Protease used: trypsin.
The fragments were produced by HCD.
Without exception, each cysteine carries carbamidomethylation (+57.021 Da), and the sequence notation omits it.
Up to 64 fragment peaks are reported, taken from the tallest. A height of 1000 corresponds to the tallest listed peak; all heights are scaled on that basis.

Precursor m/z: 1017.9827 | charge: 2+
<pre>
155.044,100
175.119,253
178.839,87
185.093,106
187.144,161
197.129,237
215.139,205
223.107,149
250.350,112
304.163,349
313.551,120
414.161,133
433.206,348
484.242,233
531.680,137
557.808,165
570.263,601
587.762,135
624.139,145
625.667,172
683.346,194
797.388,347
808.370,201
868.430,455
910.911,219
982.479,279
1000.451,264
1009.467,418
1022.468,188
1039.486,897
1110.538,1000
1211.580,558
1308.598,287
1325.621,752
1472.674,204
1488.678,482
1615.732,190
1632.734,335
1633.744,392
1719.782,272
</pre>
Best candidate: ITTSGSYNTAGNANLHEER [almost certain, 99%]
Precursor mass error: +5.2 ppm | Share of listed intensity explained: 81% | Bonds covered: 16 of 18
Peaks accounted for: y1 = 175.119; a2 = 187.144; b2-H2O = 197.129; b2 = 215.139; y2 = 304.163; y3 = 433.206; y4 = 570.263; y5 = 683.346; y6 = 797.388; y15-NH3++ = 808.370; y7 = 868.430; y17++ = 910.911; y8 = 982.479; p-NH3++ = 1009.467; y9-NH3 = 1022.468; y9 = 1039.486; y10 = 1110.538; y11 = 1211.580; y12-NH3 = 1308.598; y12 = 1325.621; y13 = 1488.678; y15-NH3 = 1615.732; y15 = 1632.734; y15 M+1 = 1633.744; y16 = 1719.782